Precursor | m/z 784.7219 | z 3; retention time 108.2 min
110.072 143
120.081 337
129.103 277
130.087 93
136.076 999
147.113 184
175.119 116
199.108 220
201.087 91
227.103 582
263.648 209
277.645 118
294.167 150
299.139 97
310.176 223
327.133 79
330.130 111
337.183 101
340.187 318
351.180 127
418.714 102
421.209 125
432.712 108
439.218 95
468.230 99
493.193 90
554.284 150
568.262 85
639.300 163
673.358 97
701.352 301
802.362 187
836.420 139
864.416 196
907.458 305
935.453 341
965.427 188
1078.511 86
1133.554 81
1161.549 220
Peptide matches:
- RHPYFYAPELLYYAEEYK | 99%
Formula: C115H154N24O30
Monoisotopic mass: 2351.1263 Da
Precursor mass error: +7.5 ppm
Organism: Felis catus
Matched peaks: H immonium (110.07); F immonium (120.08); y1-H2O (129.10); y1-NH3 (130.09); Y immonium (136.08); y1 (147.11); PE-CO internal (199.11); AE internal (201.09); PE internal (227.10); b4++ (277.65); b2 (294.17); YY-CO internal (299.14); y2 (310.18); YY internal (327.13); AEE internal (330.13); PEL internal (340.19); b5++ (351.18); y3-H2O (421.21); b6++ (432.71); y3 (439.22); b7++ (468.23); YAEE internal (493.19); b4 (554.28); y4 (568.26); y5 (639.30); a5 (673.36); b5 (701.35); y6 (802.36); a6 (836.42); b6 (864.42); a7 (907.46); b7 (935.45); y7 (965.43); y8 (1078.51); a9 (1133.55); b9 (1161.55)

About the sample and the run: The sample comes from Felis catus. Conditions of this sample: material: brain tissue; health: healthy. Protease for the digest: trypsin. Fragmentation was carried out by HCD, with Q Exactive HF as the instrument.